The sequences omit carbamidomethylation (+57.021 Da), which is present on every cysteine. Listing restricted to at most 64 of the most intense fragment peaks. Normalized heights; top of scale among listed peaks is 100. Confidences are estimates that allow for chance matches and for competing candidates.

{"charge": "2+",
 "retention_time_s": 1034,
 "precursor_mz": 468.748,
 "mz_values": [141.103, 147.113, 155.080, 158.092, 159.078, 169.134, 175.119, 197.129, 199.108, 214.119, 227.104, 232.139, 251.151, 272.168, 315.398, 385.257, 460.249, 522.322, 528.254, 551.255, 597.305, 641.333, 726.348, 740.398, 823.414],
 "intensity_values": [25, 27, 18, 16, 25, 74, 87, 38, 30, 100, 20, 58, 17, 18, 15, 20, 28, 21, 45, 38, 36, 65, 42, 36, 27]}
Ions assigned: 175.119 is y1, 232.139 is y2, 460.249 is y4, 597.305 is y5, 726.348 is y6, 158.092 is y1-NH3
Proposed sequence: IPEHLDGR
P(correct): 0.99
Competing matches: nothing close
Modified residues: none
Backbone bonds with an ion: 5 of 7
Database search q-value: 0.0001
Protein match: Carotenoid cleavage oxygenase (Rv0654, P9WPR5)
Precursor neutral mass: 935.481 Da
Order taken from the database: I1-P2, L5-D6

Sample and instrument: Biological source: Mycobacterium tuberculosis. Sample details: material: cells; medium: Middlebrook 7H9 with OADC; extract: whole-cell lysate, in-gel trypsin digest. Protein cleavage by trypsin. Mass spectrometer: Q Exactive.